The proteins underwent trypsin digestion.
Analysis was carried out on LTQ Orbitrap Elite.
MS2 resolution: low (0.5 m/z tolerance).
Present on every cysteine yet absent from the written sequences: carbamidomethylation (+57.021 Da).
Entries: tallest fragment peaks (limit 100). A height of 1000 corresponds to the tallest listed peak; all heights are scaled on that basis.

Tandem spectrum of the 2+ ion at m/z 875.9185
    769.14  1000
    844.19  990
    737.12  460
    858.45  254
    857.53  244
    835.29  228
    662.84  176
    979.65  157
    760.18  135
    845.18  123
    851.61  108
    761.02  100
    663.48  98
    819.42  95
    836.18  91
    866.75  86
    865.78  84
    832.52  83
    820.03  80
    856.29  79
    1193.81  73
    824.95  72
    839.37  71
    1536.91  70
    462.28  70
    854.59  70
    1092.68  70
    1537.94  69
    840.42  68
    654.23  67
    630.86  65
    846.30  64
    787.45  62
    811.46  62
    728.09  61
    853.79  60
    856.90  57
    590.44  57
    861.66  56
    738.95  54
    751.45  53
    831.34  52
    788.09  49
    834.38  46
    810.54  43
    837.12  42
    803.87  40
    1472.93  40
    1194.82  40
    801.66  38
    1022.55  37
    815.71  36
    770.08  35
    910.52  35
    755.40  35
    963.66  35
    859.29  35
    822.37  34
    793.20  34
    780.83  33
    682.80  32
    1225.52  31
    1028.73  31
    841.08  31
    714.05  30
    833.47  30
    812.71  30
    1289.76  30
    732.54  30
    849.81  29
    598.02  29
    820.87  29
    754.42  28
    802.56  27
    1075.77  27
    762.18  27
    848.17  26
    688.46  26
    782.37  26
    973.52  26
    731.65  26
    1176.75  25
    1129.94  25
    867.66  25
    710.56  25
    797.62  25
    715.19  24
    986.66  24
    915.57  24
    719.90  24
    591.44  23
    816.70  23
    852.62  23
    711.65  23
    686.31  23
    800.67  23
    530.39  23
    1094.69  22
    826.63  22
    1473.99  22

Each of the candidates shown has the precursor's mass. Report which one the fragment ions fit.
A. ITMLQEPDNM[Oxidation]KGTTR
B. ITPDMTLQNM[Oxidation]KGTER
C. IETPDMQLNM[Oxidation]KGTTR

Answer B: ITPDMTLQNM[Oxidation]KGTER. Looking at matched b and y ions, we get 3 for A, 13 for B and 4 for C.

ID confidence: very high, 99%
Annotation: 590.44 y(5), 851.61 y(7) +NM[Oxidation], 979.65 y(8) +Q, 1092.68 y(9) +L, 1193.81 y(10) +T, 662.84 y(11)^2+ +M, 1536.91 y(13) +PD, 769.14 y(13)^2+, 819.42 y(14)^2+ +T, 1289.76 b(11), 1176.75 y(10)-17, 760.18 y(13)-18^2+, 530.39 a(5), 591.44 y(5) 13C, 852.62 y(7) 13C, 1194.82 y(10) 13C, 1537.94 y(13) 13C